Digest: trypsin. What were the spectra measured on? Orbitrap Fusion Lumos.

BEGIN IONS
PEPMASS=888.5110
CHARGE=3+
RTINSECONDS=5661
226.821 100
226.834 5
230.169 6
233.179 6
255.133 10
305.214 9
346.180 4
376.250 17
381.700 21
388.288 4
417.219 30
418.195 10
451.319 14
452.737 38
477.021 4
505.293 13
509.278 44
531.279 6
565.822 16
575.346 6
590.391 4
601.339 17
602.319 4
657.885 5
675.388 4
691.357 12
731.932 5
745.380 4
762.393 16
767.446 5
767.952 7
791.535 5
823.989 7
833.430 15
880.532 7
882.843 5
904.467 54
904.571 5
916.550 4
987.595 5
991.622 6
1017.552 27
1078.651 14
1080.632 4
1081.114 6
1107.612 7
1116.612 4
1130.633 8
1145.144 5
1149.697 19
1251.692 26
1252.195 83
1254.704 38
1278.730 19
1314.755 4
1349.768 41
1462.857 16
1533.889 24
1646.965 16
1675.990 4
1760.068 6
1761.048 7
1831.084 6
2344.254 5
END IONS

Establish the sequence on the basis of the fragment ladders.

With a charge of 3+, the precursor at m/z 888.5110 amounts to 2662.511 Da as a neutral molecule.

y series from the C-terminal end, starting value H2O + H+ (19.018):
y1 451.319: +432.301 = K(+304.21)
y(n) 791.535: +340.216 = unidentified residues
y(n) 991.622: +200.087 = perhaps A + E (order unknown)
y(n) 1078.651: +87.029 = S
y(n) 1149.697: +71.046 = A
y(n) 1278.730: +129.033 = E
y(n) 1349.768: +71.038 = A
y(n) 1462.857: +113.089 = L/I
y(n) 1533.889: +71.032 = A
y(n) 1646.965: +113.076 = L/I
y(n) 1760.068: +113.103 = L/I
End of the y ladder to MH+: 903.45 = unidentified residues

b ions in order from the N-terminus, measured from a proton (1.007):
b1 376.250: +375.243 = A with the terminal +304.21
b2 505.293: +129.043 = E
b(n) 691.357: +186.064 = perhaps W, or A + D, or E + G (order unknown)
b(n) 762.393: +71.036 = A
b(n) 833.430: +71.037 = A
b(n) 904.467: +71.037 = A
b(n) 1017.552: +113.085 = L/I
b(n) 1130.633: +113.081 = L/I
b(n) 1314.755: +184.122 = perhaps A + L/I (order unknown)

So far the sequence reads [TMTpro]-AE[gap 186.064]AAALLALAEAS[gap 200.087][gap 340.216]K[TMTpro], with masses in place of the unread parts. Mass does not tell L from I, so L stands for either.

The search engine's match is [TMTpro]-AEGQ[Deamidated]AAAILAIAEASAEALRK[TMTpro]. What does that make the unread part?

186.064: GQ[Deamidated], 186.064 by calculation
200.087: AE, 200.080 by calculation
340.216: ALR, 340.222 by calculation
Peptide mass: 2662.515 Da (calculated).

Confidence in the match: good
Peak labels: y1+ 451.319 | y4+ 791.535 | y6+ 991.622 | y7+ 1078.651 | y8+ 1149.697 | y8++ 575.346 | y9+ 1278.730 | y10+ 1349.768 | y10++ 675.388 | y11+ 1462.857 | y11++ 731.932 | y12+ 1533.889 | y12++ 767.446 | y13+ 1646.965 | y13++ 823.989 | y14+ 1760.068 | y14++ 880.532 | y15+ 1831.084 | b1+ 376.250 | b2+ 505.293 | b4+ 691.357 | b5+ 762.393 | b6+ 833.430 | b7+ 904.467 | b8+ 1017.552 | b9+ 1130.633 | b11+ 1314.755 | y2-NH3+ 590.391 | cleaved tag 305.214 | y12++ iso1 767.952